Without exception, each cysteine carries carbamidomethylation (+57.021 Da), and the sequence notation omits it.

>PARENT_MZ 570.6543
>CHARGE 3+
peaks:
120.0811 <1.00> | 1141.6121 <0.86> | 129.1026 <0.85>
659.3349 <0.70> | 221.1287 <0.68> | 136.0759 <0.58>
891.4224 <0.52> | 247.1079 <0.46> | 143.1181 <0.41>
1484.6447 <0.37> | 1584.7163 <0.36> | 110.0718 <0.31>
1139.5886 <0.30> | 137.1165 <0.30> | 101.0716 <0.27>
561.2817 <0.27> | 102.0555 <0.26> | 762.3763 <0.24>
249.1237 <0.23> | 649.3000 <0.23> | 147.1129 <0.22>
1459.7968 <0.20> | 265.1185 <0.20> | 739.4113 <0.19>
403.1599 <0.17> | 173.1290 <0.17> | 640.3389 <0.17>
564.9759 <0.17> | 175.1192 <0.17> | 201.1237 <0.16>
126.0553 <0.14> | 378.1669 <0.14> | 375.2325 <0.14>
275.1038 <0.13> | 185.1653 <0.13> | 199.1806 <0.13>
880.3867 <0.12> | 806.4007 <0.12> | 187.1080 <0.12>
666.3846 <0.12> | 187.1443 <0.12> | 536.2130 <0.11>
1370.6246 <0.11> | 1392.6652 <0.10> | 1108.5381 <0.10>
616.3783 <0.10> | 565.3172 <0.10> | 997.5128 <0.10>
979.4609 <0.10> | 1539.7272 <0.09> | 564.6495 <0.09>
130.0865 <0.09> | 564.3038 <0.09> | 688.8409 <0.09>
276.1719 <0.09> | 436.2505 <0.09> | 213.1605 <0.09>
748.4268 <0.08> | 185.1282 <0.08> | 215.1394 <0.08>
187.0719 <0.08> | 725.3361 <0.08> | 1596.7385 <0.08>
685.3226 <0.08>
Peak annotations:
ion	m/z
y6	640.3389
y7 +V	739.4113
y13	1459.7968
y1-18	137.1165
precursor-18^3	564.6495
precursor-17^3	564.9759
immonium E	102.0555
Best match: NK[Label:13C(6)15N(2)]EEVK[Label:13C(6)15N(2)]NIVEELGGK[Label:13C(6)15N(2)]
Confidence: speculative

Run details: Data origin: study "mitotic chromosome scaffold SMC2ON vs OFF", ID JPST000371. The specimen is from Gallus gallus. The sample: material: mitotic chromosome scaffold; silac mix: SMC2 on versus SMC2 off. Protease: trypsin. Instrument = LTQ Orbitrap Velos.